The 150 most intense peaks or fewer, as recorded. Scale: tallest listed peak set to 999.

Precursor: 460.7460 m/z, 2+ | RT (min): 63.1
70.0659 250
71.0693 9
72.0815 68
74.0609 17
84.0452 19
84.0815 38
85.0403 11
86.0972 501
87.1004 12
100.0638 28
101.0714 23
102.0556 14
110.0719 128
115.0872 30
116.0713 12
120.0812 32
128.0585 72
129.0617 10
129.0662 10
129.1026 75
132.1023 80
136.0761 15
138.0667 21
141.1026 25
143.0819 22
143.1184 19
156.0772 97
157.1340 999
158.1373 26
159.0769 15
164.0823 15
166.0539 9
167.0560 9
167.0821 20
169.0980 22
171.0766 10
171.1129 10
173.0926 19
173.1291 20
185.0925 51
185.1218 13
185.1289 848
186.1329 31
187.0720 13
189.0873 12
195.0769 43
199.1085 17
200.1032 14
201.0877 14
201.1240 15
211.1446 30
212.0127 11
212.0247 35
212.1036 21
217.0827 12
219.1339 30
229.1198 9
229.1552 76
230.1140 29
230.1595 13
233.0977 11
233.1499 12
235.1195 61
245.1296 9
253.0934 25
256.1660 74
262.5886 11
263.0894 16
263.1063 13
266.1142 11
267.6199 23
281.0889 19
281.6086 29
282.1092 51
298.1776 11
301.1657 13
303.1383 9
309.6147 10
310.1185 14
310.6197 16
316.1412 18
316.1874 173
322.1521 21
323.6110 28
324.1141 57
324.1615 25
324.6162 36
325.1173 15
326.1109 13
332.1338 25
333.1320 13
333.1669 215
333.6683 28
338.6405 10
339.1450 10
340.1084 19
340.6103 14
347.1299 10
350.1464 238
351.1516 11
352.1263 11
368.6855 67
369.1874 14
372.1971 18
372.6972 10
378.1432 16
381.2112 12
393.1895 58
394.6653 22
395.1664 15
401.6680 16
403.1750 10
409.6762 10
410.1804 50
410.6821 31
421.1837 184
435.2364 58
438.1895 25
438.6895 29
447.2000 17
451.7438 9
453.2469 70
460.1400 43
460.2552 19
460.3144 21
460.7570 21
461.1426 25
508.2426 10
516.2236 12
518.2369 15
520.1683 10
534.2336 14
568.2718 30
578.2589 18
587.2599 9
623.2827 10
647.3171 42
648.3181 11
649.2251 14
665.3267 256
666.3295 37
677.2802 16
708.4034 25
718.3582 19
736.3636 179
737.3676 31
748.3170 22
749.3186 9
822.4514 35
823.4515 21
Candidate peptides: {"ALAPDHPSL": "99%"}
Modified residues: none | Monoisotopic mass: 919.4763 Da | Precursor error: +1.2 ppm | Explained intensity: 68% | Backbone bonds with an ion: 7 of 8 | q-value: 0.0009 | Species: Homo sapiens | Precursor neutral mass: 919.477 Da | Stretches of unproven order: A1-L2
Labelled peaks: Imm-P (70.0659); Imm-P M+1 (71.0693); Imm-L/I (86.0972); Imm-L/I M+1 (87.1004); Imm-H (110.0719); y1 (132.1023); internal AP-28 (141.1026); a2 (157.1340); a2 M+1 (158.1373); internal PS-18 (167.0821); internal AP (169.0980); internal PS (185.0925); b2 (185.1289); b2 M+1 (186.1329); y2-18 (201.1240); y2 (219.1339); internal HP (235.1195); internal DH (253.0934); b3 (256.1660); y3-18 (298.1776); y3 (316.1874); internal HPS (322.1521); y6-18^2+ (324.1615); y6^2+ (333.1669); y6^2+ M+1 (333.6683); internal PDH (350.1464); internal PDH M+1 (351.1516); y7^2+ (368.6855); y7^2+ M+1 (369.1874); internal APDH (421.1837); y4-18 (435.2364); internal PDHP (447.2000); prec-18^2+ (451.7438); y4 (453.2469); internal PDHPS (534.2336); y5 (568.2718); y6-18 (647.3171); y6-18 M+1 (648.3181); y6 (665.3267); y6 M+1 (666.3295); y7-18 (718.3582); y7 (736.3636); y7 M+1 (737.3676)

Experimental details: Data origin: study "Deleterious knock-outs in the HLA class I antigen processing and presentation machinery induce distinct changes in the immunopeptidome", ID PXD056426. The sample was taken from Homo sapiens. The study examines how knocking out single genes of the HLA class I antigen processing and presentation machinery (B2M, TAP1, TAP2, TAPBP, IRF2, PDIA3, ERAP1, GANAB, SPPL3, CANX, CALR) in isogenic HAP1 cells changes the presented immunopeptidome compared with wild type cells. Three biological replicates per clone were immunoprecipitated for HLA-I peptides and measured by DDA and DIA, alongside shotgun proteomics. Recorded for this sample: strain: HAP1; material: cultured cells; extract: HLA class I immunopeptides (W6/32 immunoprecipitation). Peptides analyzed as is, no protease digest. MS2 spectra: HCD, acquired on Q Exactive HF.